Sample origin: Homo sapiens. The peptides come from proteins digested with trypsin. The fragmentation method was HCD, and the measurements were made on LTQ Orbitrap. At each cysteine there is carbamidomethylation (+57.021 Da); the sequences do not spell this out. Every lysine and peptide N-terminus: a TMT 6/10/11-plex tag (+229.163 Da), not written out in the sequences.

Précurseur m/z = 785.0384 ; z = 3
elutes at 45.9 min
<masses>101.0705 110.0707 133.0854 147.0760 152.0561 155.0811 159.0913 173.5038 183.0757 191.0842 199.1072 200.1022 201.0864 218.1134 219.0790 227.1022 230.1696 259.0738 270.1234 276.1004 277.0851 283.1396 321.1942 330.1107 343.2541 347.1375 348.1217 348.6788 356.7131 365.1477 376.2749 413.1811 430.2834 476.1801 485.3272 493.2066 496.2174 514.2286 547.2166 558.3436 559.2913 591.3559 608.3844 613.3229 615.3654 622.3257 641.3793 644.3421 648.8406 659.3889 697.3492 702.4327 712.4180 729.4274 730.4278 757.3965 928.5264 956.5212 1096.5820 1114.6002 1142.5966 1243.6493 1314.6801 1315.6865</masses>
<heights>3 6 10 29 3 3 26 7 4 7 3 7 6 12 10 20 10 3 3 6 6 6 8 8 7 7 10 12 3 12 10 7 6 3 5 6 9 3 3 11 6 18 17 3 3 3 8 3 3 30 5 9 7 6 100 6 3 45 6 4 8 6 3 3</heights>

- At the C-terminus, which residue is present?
  Glutamine (Q)

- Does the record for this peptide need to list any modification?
  The answer is yes: oxidation on M13 and oxidation on M17.

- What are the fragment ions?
  101.0705 (Q immonium) | 147.0760 (y1) | 159.0913 (W immonium) | 191.0842 (internal AM(+15.99)-CO) | 199.1072 (internal PE-CO) | 200.1022 (y2-H2O) | 201.0864 (y2-NH3) | 218.1134 (y2) | 219.0790 (internal AM(+15.99)) | 227.1022 (internal PE) | 230.1696 (whole tag) | 259.0738 (internal M(+15.99)E-H2O) | 276.1004 (internal QM(+15.99)) | 277.0851 (internal M(+15.99)E) | 343.2541 (b1) | 347.1375 (y3-H2O) | 348.1217 (y3-NH3) | 365.1477 (y3) | 413.1811 (internal PEW) | 430.2834 (b2) | 476.1801 (y4-NH3) | 493.2066 (y4) | 514.2286 (internal PEWT) | 547.2166 (y5-NH3) | 558.3436 (b3) | 641.3793 (b4-H2O) | 659.3889 (b4) | 702.4327 (a5) | 712.4180 (b5-H2O) | 730.4278 (b5) | 928.5264 (a7) | 956.5212 (b7) | 1114.6002 (a8) | 1142.5966 (b8) | 1243.6493 (b9) | 1314.6801 (b10) | 1315.6865 (b10 M+1)

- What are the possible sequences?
  1. ISQTAPEWTAQAM(+15.99)EAQM(+15.99)AQ (confidence 99%)

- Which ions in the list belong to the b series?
  b1, b2, b3, b4, b5, b7, b8, b9 and b10.

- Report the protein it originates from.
  COP9 signalosome complex subunit 4 (COPS4, Q9BT78), residues 388 to 406.